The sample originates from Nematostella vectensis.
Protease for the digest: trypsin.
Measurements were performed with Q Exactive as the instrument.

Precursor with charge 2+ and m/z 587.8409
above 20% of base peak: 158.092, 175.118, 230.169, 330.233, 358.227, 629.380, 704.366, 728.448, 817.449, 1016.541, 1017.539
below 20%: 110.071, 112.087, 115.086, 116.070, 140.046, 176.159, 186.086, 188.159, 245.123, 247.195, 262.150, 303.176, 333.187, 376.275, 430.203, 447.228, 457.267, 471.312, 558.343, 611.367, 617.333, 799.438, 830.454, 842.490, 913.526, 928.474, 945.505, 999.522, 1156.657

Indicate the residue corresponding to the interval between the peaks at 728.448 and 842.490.
Subtraction gives 114.042, which matches the residue mass of asparagine (N) (114.043).

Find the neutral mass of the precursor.
A neutral mass of 1173.667 Da follows from (m/z − 1.00728) × 2.

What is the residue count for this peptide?
The peptide has 9 residues.

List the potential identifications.
(tmt)-QLSAVNASR
Probability: 99%

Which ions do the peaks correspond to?
Imm-R-NH3 at 112.087 | y1-NH3 at 158.092 | y1 at 175.118 | internal NA at 186.086 | intact tag at 230.169 | y2-NH3 at 245.123 | y2 at 262.150 | a1 at 330.233 | y3 at 333.187 | b1 at 358.227 | y4-NH3 at 430.203 | y4 at 447.228 | b2 at 471.312 | b3 at 558.343 | b4-H2O at 611.367 | y6 at 617.333 | b4 at 629.380 | y7 at 704.366 | b5 at 728.448 | y8-H2O at 799.438 | y8 at 817.449 | b6 at 842.490 | b7 at 913.526

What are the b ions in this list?
b1, b2, b3, b4, b5, b6 and b7.